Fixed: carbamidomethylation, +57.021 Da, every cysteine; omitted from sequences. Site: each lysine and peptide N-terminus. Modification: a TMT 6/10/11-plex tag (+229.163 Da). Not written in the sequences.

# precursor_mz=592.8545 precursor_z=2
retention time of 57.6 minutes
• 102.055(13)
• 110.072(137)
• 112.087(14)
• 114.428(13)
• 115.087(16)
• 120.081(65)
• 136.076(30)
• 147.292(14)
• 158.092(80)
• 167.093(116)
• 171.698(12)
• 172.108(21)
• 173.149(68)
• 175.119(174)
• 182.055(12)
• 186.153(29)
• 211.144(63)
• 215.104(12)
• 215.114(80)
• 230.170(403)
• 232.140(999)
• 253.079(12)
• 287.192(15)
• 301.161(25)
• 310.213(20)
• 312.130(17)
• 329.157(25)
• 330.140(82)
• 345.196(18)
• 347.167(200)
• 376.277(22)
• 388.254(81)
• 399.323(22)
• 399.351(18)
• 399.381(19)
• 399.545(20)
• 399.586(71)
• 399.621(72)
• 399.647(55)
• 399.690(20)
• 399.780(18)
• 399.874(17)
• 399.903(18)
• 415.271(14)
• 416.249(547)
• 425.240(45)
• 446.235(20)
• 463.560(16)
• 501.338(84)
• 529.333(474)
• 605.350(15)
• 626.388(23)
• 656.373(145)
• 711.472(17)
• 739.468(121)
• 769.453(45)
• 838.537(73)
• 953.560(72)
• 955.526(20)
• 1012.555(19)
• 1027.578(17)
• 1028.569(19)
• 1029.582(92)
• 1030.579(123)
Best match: WIPLVN[+0.9840]GR (confidence 99%)
Molecular formula: C53[13C]4H90N13[15N]O13
Calculated monoisotopic mass: 1183.6916 Da
Mass error: +2.4 ppm
Bonds covered: 7 of 7
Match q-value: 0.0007
Order not fixed by the main ion series: none
Peak assignments:
m/z 112.087: immonium R-NH3
m/z 158.092: y1-NH3
m/z 175.119: y1
m/z 211.144: IP internal
m/z 215.104: VN[+0.9840] internal
m/z 215.114: y2-NH3
m/z 230.170: intact tag
m/z 232.140: y2
m/z 310.213: PLV internal
m/z 329.157: y3-H2O
m/z 330.140: y3-NH3
m/z 347.167: y3
m/z 388.254: a1
m/z 416.249: b1
m/z 425.240: PLVN[+0.9840] internal
m/z 446.235: y4
m/z 501.338: a2
m/z 529.333: b2
m/z 626.388: b3
m/z 656.373: y6
m/z 711.472: a4
m/z 739.468: b4
m/z 769.453: y7
m/z 838.537: b5
m/z 953.560: b6

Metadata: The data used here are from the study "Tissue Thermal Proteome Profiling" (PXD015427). Sample species: Rattus norvegicus. Cleaved with trypsin. Fragmentation was carried out by HCD, with Q Exactive as the instrument.